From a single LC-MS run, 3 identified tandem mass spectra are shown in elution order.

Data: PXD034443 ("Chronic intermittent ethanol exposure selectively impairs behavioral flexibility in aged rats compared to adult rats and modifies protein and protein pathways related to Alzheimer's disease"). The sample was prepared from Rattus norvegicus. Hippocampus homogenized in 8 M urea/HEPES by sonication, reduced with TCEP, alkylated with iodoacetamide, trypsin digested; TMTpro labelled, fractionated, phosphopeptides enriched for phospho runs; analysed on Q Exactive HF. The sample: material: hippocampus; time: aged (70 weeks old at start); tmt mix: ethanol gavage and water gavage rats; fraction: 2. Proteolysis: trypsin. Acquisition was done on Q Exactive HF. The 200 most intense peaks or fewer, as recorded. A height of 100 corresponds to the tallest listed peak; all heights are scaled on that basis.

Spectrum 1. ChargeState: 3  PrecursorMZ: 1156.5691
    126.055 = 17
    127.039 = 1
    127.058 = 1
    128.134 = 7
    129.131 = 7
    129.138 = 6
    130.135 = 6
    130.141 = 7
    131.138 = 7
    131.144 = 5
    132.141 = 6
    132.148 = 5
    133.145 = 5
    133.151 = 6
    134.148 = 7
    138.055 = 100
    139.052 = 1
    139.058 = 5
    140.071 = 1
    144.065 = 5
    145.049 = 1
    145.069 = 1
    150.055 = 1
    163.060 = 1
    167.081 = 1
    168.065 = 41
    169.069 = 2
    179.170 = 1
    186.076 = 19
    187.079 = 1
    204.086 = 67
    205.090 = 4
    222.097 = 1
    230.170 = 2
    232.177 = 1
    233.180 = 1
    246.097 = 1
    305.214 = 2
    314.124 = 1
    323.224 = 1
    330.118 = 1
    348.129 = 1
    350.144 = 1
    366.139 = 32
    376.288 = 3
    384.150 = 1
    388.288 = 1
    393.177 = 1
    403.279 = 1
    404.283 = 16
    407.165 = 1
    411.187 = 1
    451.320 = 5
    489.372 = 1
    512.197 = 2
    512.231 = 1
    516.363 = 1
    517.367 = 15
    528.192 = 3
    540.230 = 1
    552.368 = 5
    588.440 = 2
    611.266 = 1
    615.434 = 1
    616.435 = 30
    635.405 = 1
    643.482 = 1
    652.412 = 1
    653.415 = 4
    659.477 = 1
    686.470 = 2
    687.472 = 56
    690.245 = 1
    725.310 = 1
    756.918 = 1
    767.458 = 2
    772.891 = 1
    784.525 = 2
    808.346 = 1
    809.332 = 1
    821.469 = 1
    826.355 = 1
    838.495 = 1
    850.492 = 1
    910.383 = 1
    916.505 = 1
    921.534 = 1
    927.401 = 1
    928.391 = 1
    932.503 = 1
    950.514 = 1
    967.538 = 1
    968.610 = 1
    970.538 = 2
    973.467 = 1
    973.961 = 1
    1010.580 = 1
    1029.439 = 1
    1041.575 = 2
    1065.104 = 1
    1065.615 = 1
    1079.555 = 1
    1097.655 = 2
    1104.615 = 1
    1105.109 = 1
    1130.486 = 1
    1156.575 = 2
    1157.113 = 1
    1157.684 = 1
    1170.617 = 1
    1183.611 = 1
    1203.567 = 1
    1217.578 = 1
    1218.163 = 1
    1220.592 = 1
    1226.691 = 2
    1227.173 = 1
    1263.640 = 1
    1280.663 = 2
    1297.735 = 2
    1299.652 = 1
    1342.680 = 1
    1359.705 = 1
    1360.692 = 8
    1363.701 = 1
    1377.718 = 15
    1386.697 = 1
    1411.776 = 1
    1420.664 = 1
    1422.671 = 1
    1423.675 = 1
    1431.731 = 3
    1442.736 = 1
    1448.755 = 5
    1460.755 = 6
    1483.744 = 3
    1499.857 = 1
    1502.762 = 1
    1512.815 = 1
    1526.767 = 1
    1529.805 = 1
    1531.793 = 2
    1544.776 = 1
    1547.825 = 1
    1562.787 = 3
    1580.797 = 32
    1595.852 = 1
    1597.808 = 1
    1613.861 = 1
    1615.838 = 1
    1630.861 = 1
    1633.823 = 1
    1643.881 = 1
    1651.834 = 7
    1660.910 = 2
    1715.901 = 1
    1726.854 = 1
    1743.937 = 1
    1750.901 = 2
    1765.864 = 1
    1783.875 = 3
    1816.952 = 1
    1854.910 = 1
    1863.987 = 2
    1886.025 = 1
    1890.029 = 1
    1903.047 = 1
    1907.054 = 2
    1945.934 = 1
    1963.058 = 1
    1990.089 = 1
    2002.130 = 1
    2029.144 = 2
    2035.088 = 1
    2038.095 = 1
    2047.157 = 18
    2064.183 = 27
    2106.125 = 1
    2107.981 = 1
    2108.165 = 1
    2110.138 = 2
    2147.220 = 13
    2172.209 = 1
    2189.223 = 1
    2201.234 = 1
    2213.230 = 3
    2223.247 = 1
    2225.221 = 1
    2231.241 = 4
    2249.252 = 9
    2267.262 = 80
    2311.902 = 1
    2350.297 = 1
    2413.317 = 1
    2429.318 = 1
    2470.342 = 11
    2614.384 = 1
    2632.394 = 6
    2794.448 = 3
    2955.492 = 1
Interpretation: [+304.2071]-VLVAPPSEEAN[+1403.5073]TTK[+304.2071]
Confidence in the match: 90%
Fragment assignments:
mz,ion
128.134,reporter
129.131,reporter
129.138,reporter
130.135,reporter
130.141,reporter
131.138,reporter
131.144,reporter
132.141,reporter
132.148,reporter
133.145,reporter
133.151,reporter
134.148,reporter
138.055,oxonium HexNAc fragment
139.058,oxonium HexNAc fragment iso1
144.065,oxonium HexNAc fragment
145.069,oxonium HexNAc fragment iso1
168.065,oxonium HexNAc-2H2O
169.069,oxonium HexNAc-2H2O iso1
186.076,oxonium HexNAc-H2O
187.079,oxonium HexNAc-H2O iso1
204.086,oxonium HexNAc
205.090,oxonium HexNAc iso1
305.214,tag ion
366.139,oxonium HexHexNAc
376.288,a1+
404.283,b1+
411.187,int. PPSE
451.320,y1+
512.197,oxonium HexHexNAcFuc
517.367,b2+
528.192,oxonium Hex2HexNAc
540.230,int. PPSEE
552.368,y2+
588.440,a3+
611.266,int. PPSEEA
616.435,b3+
635.405,y3-H2O+
653.415,y3+
659.477,a4+
687.472,b4+
767.458,y4+
784.525,b5+
1097.655,b8+
1156.575,parent+++
1226.691,b9+
1263.640,y9-NH3+
1280.663,y9+
1297.735,b10+
1360.692,y10-NH3+
1377.718,y10+
1431.731,y11-NH3+
1448.755,y11+
1660.910,y13+
2064.183,Y0+
2267.262,Y1+
2413.317,Y1+Fuc+
2470.342,Y2+
2632.394,Y3+
2794.448,Y4+

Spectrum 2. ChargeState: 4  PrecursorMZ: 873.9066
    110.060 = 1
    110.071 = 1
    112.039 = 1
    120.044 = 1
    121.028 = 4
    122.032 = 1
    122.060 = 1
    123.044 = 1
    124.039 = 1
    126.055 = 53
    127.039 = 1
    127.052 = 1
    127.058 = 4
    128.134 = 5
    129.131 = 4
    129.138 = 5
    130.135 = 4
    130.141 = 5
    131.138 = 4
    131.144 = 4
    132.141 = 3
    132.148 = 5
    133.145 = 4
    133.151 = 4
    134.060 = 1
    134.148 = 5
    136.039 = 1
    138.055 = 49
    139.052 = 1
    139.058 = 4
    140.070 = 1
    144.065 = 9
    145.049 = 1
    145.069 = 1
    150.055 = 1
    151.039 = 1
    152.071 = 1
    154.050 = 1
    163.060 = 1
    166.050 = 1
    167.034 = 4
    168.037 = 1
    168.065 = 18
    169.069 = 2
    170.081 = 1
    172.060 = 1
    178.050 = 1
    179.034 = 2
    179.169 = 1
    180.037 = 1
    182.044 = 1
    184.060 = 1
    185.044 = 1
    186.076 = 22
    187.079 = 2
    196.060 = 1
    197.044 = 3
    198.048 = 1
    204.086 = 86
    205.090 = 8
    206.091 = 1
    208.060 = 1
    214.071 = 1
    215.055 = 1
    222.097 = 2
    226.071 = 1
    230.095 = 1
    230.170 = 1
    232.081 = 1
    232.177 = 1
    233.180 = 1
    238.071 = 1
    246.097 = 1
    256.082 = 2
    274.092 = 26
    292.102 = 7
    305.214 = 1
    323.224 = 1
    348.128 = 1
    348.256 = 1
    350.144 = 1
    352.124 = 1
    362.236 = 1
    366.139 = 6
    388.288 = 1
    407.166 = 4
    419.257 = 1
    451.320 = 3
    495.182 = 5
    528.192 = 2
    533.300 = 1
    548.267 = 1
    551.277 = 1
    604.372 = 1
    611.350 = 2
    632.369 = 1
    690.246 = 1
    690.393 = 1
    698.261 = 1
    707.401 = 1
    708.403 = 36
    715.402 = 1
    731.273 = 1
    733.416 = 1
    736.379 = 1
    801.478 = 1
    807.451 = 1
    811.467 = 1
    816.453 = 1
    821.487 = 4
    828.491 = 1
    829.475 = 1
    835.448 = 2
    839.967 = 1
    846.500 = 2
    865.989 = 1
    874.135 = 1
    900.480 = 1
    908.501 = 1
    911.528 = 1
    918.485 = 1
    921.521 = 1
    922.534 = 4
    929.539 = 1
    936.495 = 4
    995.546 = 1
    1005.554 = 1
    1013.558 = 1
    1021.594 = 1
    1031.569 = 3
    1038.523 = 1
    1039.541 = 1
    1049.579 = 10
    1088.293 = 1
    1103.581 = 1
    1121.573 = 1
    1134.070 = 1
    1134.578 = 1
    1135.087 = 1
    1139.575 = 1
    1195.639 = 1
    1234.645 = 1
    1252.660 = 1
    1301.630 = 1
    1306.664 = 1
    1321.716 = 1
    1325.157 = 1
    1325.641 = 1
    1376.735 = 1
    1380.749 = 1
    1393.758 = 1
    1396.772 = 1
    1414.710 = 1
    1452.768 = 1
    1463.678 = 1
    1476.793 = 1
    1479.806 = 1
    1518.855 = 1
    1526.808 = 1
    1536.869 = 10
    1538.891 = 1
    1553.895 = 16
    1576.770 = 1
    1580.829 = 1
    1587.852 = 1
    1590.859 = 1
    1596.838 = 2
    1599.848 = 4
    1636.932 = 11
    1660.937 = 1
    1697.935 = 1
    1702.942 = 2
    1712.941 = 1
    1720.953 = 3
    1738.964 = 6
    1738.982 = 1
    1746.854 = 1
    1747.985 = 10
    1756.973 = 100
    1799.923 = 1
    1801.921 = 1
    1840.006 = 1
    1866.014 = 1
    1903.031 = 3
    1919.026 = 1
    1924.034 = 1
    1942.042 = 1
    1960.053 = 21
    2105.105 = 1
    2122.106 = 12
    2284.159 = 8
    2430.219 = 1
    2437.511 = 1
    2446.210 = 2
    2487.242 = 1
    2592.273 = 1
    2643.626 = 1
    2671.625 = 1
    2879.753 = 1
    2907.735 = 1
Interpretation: [+304.2071]-GGN[+1938.7087]VTLPC[+57.0215]K[+304.2071]
Confidence in the match: 90%
Source protein: Hyaluronan and proteoglycan link protein 1 (Hapln1, P03994)
Taxon: Rattus norvegicus
Fragment assignments:
mz,ion
128.134,reporter
129.131,reporter
129.138,reporter
130.135,reporter
130.141,reporter
131.138,reporter
131.144,reporter
132.141,reporter
132.148,reporter
133.145,reporter
133.151,reporter
134.148,reporter
138.055,oxonium HexNAc fragment
139.058,oxonium HexNAc fragment iso1
144.065,oxonium HexNAc fragment
145.069,oxonium HexNAc fragment iso1
168.065,oxonium HexNAc-2H2O
169.069,oxonium HexNAc-2H2O iso1
186.076,oxonium HexNAc-H2O
187.079,oxonium HexNAc-H2O iso1
204.086,oxonium HexNAc
205.090,oxonium HexNAc iso1
206.091,oxonium HexNAc iso2
274.092,oxonium NeuAc-H2O
292.102,oxonium NeuAc
305.214,tag ion
366.139,oxonium HexHexNAc
451.320,y1+
528.192,oxonium Hex2HexNAc
604.372,a4+
611.350,y2+
632.369,b4+
690.393,y3-H2O+
708.403,y3+
821.487,y4+
846.500,b6+
922.534,y5+
1021.594,y6+
1553.895,Y0+
1756.973,Y1+
1903.031,Y1+Fuc+
1960.053,Y2+
2122.106,Y3+
2284.159,Y4+
2446.210,Y5+

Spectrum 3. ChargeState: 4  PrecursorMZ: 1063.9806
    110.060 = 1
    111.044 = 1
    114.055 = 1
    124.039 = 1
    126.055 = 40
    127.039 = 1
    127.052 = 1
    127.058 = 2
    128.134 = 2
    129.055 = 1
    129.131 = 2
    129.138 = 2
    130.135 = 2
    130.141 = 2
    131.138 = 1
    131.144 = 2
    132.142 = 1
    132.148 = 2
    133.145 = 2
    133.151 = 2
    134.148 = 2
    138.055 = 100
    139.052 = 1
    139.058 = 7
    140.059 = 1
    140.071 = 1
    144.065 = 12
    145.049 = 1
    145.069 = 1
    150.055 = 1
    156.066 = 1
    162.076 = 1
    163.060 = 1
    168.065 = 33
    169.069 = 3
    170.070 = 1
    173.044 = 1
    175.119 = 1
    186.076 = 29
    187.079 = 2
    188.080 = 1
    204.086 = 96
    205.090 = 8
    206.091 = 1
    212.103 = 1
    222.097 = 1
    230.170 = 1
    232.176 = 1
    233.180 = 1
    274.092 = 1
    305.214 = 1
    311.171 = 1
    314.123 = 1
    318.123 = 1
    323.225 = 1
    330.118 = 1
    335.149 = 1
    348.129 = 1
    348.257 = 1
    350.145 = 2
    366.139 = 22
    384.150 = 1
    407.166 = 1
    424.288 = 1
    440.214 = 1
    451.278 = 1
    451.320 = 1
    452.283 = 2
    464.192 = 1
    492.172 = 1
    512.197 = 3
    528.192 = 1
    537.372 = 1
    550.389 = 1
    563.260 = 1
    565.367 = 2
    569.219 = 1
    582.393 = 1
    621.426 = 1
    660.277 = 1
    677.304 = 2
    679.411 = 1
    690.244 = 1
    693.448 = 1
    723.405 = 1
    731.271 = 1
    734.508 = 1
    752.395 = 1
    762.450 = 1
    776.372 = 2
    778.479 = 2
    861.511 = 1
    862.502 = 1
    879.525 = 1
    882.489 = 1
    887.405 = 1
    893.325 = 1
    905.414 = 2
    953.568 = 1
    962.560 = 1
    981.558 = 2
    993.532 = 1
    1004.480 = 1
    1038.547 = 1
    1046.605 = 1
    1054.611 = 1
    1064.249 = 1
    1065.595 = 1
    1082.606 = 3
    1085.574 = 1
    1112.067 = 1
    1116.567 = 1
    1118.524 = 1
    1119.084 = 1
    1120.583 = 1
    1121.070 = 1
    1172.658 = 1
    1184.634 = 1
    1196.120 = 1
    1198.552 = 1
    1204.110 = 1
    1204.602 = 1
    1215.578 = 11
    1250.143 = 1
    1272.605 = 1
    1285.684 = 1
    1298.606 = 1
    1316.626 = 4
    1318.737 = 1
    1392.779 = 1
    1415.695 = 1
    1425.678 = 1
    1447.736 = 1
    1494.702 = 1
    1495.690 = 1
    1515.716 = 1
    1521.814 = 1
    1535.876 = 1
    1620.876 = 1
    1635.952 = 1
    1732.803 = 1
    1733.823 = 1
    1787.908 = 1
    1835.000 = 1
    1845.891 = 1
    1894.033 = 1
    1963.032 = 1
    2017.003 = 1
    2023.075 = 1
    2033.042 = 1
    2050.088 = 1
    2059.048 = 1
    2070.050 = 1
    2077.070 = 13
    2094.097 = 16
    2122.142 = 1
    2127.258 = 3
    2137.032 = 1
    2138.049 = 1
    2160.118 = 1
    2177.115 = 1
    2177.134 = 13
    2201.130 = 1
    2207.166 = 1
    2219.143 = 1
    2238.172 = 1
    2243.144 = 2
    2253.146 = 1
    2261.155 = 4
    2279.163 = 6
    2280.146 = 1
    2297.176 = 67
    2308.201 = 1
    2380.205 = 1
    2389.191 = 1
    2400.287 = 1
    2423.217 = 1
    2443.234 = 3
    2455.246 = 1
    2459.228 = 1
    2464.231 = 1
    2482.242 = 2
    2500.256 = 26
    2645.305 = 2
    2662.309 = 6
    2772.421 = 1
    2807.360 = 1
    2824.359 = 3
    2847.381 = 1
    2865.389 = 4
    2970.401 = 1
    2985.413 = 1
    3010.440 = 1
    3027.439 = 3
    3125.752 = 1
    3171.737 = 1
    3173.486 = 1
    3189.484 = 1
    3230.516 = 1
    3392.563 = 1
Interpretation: [+304.2071]-FLNVTPNVEVNVEC[+57.0215]R, glycosylated (about 2159 Da of glycan, composition uncertain)
Confidence in the match: 90%
Fragment assignments:
mz,ion
128.134,reporter
129.131,reporter
129.138,reporter
130.135,reporter
130.141,reporter
131.138,reporter
131.144,reporter
132.142,reporter
132.148,reporter
133.145,reporter
133.151,reporter
134.148,reporter
138.055,oxonium HexNAc fragment
139.058,oxonium HexNAc fragment iso1
144.065,oxonium HexNAc fragment
145.069,oxonium HexNAc fragment iso1
168.065,oxonium HexNAc-2H2O
169.069,oxonium HexNAc-2H2O iso1
170.070,oxonium HexNAc-2H2O iso2
186.076,oxonium HexNAc-H2O
187.079,oxonium HexNAc-H2O iso1
188.080,oxonium HexNAc-H2O iso2
204.086,oxonium HexNAc
205.090,oxonium HexNAc iso1
206.091,oxonium HexNAc iso2
212.103,int. PN
305.214,tag ion
311.171,int. PNV
335.149,y2+
366.139,oxonium HexHexNAc
440.214,int. PNVE
452.283,b1+
512.197,oxonium HexHexNAcFuc
565.367,b2+
677.304,y5+
776.372,y6+
778.479,b4+
879.525,b5+
905.414,y7+
1215.578,y10+
1316.626,y11+
1415.695,y12+
2094.097,Y0+
2297.176,Y1+
2443.234,Y1+Fuc+
2500.256,Y2+
2662.309,Y3+
2824.359,Y4+